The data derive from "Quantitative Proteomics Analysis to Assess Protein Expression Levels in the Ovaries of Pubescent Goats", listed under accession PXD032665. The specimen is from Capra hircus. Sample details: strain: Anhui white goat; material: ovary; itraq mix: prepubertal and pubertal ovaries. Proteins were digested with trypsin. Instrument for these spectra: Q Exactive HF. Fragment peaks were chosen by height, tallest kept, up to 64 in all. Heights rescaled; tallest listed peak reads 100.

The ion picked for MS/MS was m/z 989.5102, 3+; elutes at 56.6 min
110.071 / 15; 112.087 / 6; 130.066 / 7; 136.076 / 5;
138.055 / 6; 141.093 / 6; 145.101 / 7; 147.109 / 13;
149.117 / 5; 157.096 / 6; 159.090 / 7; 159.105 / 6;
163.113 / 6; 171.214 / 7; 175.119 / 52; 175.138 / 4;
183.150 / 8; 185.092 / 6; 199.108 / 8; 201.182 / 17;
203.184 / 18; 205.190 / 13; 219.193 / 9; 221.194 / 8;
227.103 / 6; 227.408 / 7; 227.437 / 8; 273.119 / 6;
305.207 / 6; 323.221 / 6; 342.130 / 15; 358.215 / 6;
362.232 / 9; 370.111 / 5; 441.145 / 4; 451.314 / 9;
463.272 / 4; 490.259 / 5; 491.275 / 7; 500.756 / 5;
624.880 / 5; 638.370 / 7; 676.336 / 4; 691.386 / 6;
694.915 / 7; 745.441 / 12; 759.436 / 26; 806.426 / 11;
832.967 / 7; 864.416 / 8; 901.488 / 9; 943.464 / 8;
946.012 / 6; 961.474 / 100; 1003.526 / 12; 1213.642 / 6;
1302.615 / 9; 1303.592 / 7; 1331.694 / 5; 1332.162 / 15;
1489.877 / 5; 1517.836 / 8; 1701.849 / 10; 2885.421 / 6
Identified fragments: 175.119: y1; 490.259: y4; 676.336: y5; 864.416: y7; 961.474: y8; 362.232: b1; 491.275: b2; 691.386: b4; 638.370: b9++; 694.915: b10++; 1517.836: b11; 759.436: b11++; 832.967: b12++; 946.012: b14++; 1003.526: b15++; 273.119: y2-NH3; 943.464: y8-H2O; 901.488: b6-NH3; 157.096: int(PS-CO); 185.092: int(PS); 199.108: int(PE-CO); 227.103: int(PE); 342.130: int(PED); 112.087: immonium R-NH3; 159.090: immonium W
Ranking:
1) (+304.21)-GETVARPLFLEFPEDPSTWTVDR, probability 0.99
Mods: an iTRAQ 8-plex tag on the N-terminus
Chemical formula: C128[13C]7H204N33[15N]O41
Error: -1.4 ppm
Intensity explained: 52%
Bonds covered: 13 of 22
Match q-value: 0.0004
Neutral mass: 2965.509 Da
Residues whose order the peaks leave open: T3-V4, A5-F9, P13-E14, S17-T18, T20-D22